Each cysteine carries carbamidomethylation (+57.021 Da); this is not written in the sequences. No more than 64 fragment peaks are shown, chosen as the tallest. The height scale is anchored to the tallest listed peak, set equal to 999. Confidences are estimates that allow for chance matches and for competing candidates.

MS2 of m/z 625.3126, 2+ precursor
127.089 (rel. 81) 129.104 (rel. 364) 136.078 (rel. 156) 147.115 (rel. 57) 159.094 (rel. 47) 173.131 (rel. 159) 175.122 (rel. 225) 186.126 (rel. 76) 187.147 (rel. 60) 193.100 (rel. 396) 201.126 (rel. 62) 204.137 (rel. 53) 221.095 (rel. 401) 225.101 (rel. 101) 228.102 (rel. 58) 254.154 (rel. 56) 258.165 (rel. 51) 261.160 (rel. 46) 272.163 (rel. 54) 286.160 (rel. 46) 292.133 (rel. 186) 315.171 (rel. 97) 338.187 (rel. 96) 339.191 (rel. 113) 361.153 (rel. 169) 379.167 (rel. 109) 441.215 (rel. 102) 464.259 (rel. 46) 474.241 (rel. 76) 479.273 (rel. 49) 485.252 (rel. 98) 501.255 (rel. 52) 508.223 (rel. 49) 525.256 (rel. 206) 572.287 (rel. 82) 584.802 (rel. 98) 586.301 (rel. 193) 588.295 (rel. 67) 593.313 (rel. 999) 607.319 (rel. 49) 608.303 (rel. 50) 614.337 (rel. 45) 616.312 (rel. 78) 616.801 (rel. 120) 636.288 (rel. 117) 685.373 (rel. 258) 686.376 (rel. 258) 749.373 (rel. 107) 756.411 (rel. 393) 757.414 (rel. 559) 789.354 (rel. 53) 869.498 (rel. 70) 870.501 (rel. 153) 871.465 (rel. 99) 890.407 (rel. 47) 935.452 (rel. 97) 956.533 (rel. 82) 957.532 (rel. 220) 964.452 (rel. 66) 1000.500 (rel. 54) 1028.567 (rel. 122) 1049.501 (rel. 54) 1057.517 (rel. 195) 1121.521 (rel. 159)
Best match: KGEWIQM(+15.99)ADR
Confidence in the match: 90%
Chemical formula: C53H84N16O17S | Mass error: +14.8 ppm | Matched intensity: 29% | Cleavages seen: 7 of 9 | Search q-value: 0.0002
Fragment annotation:
m/z 175.122: y1
m/z 508.223: y4
m/z 636.288: y5
m/z 749.373: y6
m/z 935.452: y7
m/z 1121.521: y9
m/z 186.126: b2
m/z 315.171: b3
m/z 501.255: b4
m/z 614.337: b5
m/z 572.287: y5-CH4SO
m/z 1000.500: y8-CH4SO
m/z 1057.517: y9-CH4SO
m/z 593.313: precursor-CH4SO 2+
m/z 616.312: precursor-H2O 2+
m/z 616.801: precursor-NH3 2+
m/z 159.094: immonium W
Probable second peptide in the scan: GYASIAVTGSHGK [z=2] - y1 147.115, y2 204.137, b2 221.095, b3 292.133, b4 379.167, y5 485.252, y6 586.301, y7 685.373, y8 756.411, y9 869.498, y10 956.533

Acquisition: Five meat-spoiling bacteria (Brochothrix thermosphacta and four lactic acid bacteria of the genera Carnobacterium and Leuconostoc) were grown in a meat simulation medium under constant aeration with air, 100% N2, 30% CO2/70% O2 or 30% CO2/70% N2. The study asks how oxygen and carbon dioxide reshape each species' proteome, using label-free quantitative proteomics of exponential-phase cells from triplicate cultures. Conditions of this sample: material: bacterial cells; medium: meat simulation medium; time: exponential growth phase. Proteins were subjected to digestion with trypsin. Spectra from Q Exactive HF-X, fragmentation method HCD.